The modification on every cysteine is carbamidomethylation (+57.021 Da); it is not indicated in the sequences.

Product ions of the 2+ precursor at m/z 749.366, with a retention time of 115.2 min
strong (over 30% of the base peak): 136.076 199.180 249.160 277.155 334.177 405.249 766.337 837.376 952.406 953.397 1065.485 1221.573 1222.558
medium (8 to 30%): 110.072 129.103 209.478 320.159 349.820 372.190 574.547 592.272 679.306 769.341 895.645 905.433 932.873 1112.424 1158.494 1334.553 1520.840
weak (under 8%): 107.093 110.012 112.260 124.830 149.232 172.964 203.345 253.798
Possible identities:
#1 IYGVIDASSGYAN[Ammonia-loss]GK [medium, 70%]
#2 none of these [very low, 30%]
Observed mass: 1496.717 Da
Fragment matches:
y4+	372.190
y6+ +GY	592.272
y7+ +S	679.306
y8+ +S	766.337
y9+ +A	837.376
y10+ +D	952.406
y11+ +I	1065.485
y13+ +GV	1221.573
b2+ +IY	277.155
b3+ +G	334.177
y1-H2O+	129.103
a2+	249.160
internal-YGV	320.159
immonium Y	136.076

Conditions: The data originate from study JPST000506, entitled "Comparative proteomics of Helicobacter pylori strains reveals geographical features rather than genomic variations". Recorded for this sample: organism: Helicobacter pylori. Digest: trypsin.